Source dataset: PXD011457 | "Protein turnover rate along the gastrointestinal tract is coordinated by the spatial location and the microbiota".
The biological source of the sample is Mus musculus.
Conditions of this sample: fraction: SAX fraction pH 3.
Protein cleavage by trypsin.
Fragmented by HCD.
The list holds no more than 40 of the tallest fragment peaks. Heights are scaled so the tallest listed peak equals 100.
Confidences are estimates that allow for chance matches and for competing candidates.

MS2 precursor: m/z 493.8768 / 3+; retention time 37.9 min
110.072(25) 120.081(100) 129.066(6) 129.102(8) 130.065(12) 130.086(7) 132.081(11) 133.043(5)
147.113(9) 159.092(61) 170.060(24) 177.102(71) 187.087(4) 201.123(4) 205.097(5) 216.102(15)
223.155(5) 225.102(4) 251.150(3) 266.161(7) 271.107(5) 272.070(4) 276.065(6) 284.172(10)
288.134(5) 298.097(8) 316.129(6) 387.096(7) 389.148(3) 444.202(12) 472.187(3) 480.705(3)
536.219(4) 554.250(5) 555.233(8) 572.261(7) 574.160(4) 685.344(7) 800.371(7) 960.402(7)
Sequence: GFWEC[+57.0215]DIQC[+57.0215]HK
Probability correct: 0.99
Competing matches: none in contention
Mods: carbamidomethylation on C5 and carbamidomethylation on C9
Chemical formula: C64H90N18O19S2
Monoisotopic mass: 1478.6071 Da
Precursor error: +1.0 ppm
Backbone bonds with an ion: 8 of 10
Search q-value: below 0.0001
Precursor neutral mass: 1478.609 Da
Order not shown by the fragments: G1-F2, W3-E4
Marked peaks: y1 = 147.11, y2 = 284.17, y3 = 444.20, y4 = 572.26, y5 = 685.34, y6 = 800.37, y7 = 960.40, y7²⁺ = 480.71, b2 = 205.10, y1-H2O = 129.10, y1-NH3 = 130.09, y2-H2O = 266.16, y4-H2O = 554.25, y4-NH3 = 555.23, y7-NH3²⁺ = 472.19, y8-H2O²⁺ = 536.22, b2-H2O = 187.09, a2 = 177.10, int C[+57.0215]D = 276.07, int WE-CO = 288.13, int C[+57.0215]H = 298.10, int WE = 316.13, int C[+57.0215]DI = 389.15, H immonium = 110.07, F immonium = 120.08, C(cam) immonium = 133.04, W immonium = 159.09